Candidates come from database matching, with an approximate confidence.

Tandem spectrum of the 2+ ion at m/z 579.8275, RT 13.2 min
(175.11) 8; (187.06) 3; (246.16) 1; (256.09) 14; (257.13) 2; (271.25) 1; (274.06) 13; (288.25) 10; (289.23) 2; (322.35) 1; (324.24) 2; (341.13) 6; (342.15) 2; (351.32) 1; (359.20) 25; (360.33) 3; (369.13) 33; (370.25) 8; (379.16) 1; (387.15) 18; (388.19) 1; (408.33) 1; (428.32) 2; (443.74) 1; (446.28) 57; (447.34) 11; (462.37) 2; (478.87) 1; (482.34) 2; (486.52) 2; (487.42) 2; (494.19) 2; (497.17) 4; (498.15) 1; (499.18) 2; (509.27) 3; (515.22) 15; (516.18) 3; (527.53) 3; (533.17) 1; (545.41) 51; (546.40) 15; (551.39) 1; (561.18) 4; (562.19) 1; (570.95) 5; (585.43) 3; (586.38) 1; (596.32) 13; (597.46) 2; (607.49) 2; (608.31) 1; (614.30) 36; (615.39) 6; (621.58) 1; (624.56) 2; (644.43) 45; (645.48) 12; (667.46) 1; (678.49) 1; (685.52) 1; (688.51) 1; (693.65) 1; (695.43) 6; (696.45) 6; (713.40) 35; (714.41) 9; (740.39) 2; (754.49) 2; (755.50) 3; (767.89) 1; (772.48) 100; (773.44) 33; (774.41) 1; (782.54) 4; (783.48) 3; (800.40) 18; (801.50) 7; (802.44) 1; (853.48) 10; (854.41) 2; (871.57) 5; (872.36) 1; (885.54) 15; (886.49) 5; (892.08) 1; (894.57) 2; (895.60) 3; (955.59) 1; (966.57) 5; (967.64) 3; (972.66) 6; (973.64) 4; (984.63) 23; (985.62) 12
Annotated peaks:
* 175.11 = y1
* 288.25 = y2
* 359.20 = y3
* 772.48 = y7
* 515.22 = y10(2+)
* 387.15 = b4
* 516.18 = b5
* 800.40 = b8
* 871.57 = b9
* 984.63 = b10
* 341.13 = y3-18
* 755.50 = y7-17
* 369.13 = b4-18
* 782.54 = b8-18
* 853.48 = b9-18
* 966.57 = b10-18
* 570.95 = precursor-18(2+)
* 360.33 = y3 M+1
* 370.25 = b4-18 M+1
* 388.19 = b4 M+1
* 773.44 = y7 M+1
* 801.50 = b8 M+1
* 985.62 = b10 M+1
Candidate peptides:
1. ESIGEGKVALR: 90%
Theoretical neutral mass: 1157.6404 Da | Precursor mass error: +0.0 ppm | Intensity explained: 44% | Bonds covered: 6 of 10 | Order taken from the database: S2-G4, G6-V8

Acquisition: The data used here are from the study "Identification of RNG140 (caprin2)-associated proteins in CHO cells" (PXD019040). Sample origin: Rattus norvegicus. Sample conditions: strain: CHO; material: cells; genotype: stable expression of RNG140-GFP; treatment: anti-GFP immunoprecipitation; extract: immunoprecipitate, in-gel trypsin digest. The sample was digested using trypsin. Mass spectrometer: LTQ Orbitrap Elite. Fragment tolerance: 0.5 m/z.